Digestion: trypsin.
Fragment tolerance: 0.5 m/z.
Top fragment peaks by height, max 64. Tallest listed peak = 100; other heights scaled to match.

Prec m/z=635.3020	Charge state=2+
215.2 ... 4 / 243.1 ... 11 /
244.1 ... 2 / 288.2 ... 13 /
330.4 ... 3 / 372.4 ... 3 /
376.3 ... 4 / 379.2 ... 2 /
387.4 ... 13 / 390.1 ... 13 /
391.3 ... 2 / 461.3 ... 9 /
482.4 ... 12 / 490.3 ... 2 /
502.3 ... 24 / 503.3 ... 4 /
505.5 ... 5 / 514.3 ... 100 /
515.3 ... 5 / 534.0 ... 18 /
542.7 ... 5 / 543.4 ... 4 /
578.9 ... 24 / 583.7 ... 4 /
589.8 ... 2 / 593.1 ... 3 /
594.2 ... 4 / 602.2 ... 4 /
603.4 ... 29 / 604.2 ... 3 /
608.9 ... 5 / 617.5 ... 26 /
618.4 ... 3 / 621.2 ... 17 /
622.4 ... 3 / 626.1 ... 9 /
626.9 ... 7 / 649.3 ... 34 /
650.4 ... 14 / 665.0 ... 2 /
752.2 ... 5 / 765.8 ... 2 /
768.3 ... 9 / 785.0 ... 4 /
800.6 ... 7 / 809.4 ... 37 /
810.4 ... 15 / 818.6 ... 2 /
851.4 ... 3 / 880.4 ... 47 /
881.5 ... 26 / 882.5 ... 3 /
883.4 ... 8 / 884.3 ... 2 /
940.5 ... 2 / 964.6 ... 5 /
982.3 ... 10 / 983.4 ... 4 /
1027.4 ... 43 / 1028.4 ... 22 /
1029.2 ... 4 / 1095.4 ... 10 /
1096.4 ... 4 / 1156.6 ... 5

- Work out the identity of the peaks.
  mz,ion
288.2,y2
387.4,y3
502.3,y4
649.3,y5
809.4,y6
880.4,y7
1027.4,y8
514.3,y8²⁺
1156.6,y9
578.9,y9²⁺
243.1,b2
390.1,b3
461.3,b4
621.2,b5
768.3,b6
883.4,b7
982.3,b8
1095.4,b9
215.2,a2
626.1,prec-H2O²⁺
391.3,b3 13C
503.3,y4 13C
622.4,b5 13C
650.4,y5 13C
810.4,y6 13C
881.5,y7 13C
884.3,b7 13C
983.4,b8 13C
1028.4,y8 13C
1096.4,b9 13C

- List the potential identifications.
  IEM(ox)AC(cam)FDVIR - confident, 99%

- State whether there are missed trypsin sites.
  No.

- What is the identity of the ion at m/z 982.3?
  Assignment for m/z 982.3: b8, i.e. the first 8 residues (IEMACFDV), charge 1+.